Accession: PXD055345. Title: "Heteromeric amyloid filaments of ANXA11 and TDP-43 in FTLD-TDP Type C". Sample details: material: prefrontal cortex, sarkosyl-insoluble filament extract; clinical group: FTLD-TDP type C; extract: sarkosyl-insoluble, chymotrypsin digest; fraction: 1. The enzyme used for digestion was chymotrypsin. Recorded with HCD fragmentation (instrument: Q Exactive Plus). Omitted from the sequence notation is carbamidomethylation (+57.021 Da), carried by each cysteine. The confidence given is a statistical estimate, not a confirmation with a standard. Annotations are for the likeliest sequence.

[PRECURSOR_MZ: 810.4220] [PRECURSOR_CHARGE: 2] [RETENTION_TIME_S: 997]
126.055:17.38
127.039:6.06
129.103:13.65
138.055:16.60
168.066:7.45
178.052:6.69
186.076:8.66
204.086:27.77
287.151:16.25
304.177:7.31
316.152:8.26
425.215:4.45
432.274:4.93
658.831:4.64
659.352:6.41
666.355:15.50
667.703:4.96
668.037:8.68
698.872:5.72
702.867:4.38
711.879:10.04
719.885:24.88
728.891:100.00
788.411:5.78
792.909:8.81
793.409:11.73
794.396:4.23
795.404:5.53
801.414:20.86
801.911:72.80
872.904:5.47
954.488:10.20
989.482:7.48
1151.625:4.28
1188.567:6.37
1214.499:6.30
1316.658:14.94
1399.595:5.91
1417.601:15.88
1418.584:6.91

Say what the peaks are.
425.215 = y3; 666.355 = y6; 795.404 = y7; 989.482 = y9; 1188.567 = y11; 1316.658 = y12; 658.831 = y12 2+; 304.177 = b2; 432.274 = b3; 954.488 = b8; 719.885 = b13 2+; 287.151 = b2-NH3; 801.414 = parent-H2O 2+; 801.911 = parent-NH3 2+

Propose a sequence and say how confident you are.
1. FRKAQGHELGASRY (confidence 0.99)

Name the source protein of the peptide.
Choline dehydrogenase, mitochondrial (CHDH, Q8NE62), residues 167 to 180.

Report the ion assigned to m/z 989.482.
mz=989.482; ion=y9; description=the last 9 residues (GHELGASRY), charge 1+

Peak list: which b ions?
b2, b3, b8 and b13.